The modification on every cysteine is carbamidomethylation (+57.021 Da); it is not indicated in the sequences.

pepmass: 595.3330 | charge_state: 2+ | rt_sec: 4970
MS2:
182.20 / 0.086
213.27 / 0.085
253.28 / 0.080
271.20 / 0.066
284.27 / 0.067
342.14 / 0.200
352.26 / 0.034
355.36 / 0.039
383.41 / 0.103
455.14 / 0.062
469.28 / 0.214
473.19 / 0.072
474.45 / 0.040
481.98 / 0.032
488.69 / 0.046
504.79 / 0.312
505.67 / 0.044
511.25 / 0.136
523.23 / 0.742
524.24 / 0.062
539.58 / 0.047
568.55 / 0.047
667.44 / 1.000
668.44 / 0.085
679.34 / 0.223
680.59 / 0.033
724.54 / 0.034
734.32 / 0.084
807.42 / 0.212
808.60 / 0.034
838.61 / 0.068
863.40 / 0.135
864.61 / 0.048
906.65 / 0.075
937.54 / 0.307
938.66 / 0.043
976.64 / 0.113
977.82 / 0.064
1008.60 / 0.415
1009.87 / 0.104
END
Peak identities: y1 = 182.20 | b2 = 213.27 | y2 = 253.28 | b3 = 284.27 | y3 = 352.26 | a4 = 355.36 | b4 = 383.41 | b5 = 511.25 | y5 = 523.23 | y5 isotope = 524.24 | b6 = 568.55 | b7 = 667.44 | b7 isotope = 668.44 | y7 = 679.34 | b8 = 724.54 | y8 = 807.42 | y8 isotope = 808.60 | b9 = 838.61 | y9 = 906.65 | b10 = 937.54 | b10 isotope = 938.66 | b11 = 1008.60
Shortlist: {"VIAVQGVGNVAY": 0.99}
PTMs: none
Calculated monoisotopic mass: 1188.6503 Da
Bonds covered: 10 of 11
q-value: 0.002
Peptide ends: one end was not made by the enzyme
Residues whose order the peaks leave open: V1-I2

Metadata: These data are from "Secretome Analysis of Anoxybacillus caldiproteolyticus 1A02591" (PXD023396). Biological source: Thermaerobacillus caldiproteolyticus. Proteins were digested with trypsin. Tandem mass spectra were obtained on LTQ Orbitrap Elite by means of CID fragmentation. MS2 resolution: low (0.5 m/z tolerance).